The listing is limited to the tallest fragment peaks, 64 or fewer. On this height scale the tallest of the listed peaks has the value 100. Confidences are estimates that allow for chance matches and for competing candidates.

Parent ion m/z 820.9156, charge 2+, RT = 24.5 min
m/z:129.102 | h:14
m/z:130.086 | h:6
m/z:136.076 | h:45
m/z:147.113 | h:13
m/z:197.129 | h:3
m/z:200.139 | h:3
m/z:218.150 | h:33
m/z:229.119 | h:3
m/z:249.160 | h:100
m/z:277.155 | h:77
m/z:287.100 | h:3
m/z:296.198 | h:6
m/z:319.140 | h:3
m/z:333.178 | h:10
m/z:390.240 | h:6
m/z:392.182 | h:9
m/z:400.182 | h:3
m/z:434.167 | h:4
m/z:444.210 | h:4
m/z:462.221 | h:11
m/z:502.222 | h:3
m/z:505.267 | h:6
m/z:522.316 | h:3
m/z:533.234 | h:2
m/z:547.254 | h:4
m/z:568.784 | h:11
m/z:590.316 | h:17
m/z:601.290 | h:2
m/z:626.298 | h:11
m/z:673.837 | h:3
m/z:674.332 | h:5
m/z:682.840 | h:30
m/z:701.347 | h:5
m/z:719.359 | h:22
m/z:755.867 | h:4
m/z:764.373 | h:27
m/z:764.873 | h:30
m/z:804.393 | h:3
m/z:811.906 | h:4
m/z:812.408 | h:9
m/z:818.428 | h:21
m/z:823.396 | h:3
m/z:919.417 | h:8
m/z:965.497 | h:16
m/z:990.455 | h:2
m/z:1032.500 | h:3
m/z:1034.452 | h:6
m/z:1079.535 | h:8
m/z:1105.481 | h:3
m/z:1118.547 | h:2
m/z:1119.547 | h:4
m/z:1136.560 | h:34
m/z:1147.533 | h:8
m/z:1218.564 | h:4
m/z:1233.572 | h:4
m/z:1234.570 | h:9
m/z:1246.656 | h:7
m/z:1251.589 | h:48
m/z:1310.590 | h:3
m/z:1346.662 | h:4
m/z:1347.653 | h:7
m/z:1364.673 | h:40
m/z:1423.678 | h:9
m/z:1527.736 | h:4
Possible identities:
1. IYLDGNFVEKEDAK (confident)
Mods: none
Molecular formula: C74H113N17O25
Bond coverage: 13 of 13
Protein match: Branched-chain-amino-acid aminotransferase (ilvE, Q6M0Y6)
Protein's organism: Methanococcus maripaludis
Measured neutral mass: 1639.817 Da
Peak labels: 249.160 is a2 | 277.155 is b2 | 1251.589 is y11 | 136.076 is immonium Y | 1364.673 is y12 | 1136.560 is y10 | 218.150 is y2 | 764.873 is y13++ isotope | 682.840 is y12++ | 764.373 is y13++ | 719.359 is y6 | 818.428 is y7 | 590.316 is y5 | 965.497 is y8 | 129.102 is y1-H2O | 147.113 is y1 | 568.784 is y10++ | 626.298 is y11++ | 462.221 is y4 | 333.178 is y3 | 392.182 is YLD internal | 1423.678 is b12 | 1234.570 is y11-NH3 | 812.408 is precursor-NH3++ | 1079.535 is y9 | 1347.653 is y12-NH3 | 505.267 is b4 | 390.240 is b3 | 130.086 is y1-NH3 | 674.332 is y12-NH3++ | 701.347 is y6-H2O | 1233.572 is y11-H2O | 811.906 is precursor-H2O++ | 1346.662 is y12-H2O | 444.210 is y4-H2O | 1527.736 is y13 | 434.167 is DGNF internal | 229.119 is LD internal | 823.396 is b7 | 400.182 is LDGN internal | 673.837 is y12-H2O++ | 200.139 is y2-H2O | 287.100 is DGN internal | 319.140 is GNF internal | 1118.547 is y10-H2O

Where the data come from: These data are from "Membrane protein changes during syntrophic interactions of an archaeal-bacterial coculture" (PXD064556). Organisms in this study: Nitratidesulfovibrio vulgaris str. Hildenborough and Methanococcus maripaludis S2. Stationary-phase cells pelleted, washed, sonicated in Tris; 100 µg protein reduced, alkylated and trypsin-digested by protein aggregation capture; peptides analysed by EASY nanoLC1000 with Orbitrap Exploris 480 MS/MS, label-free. Experimental condition: treatment: monoculture; material: whole cells; medium: CCMA medium, anaerobic, 37 °C; time: stationary phase. Peptides were produced with trypsin as the protease. Peptides were fragmented with HCD and the spectra were recorded on Orbitrap Exploris 480.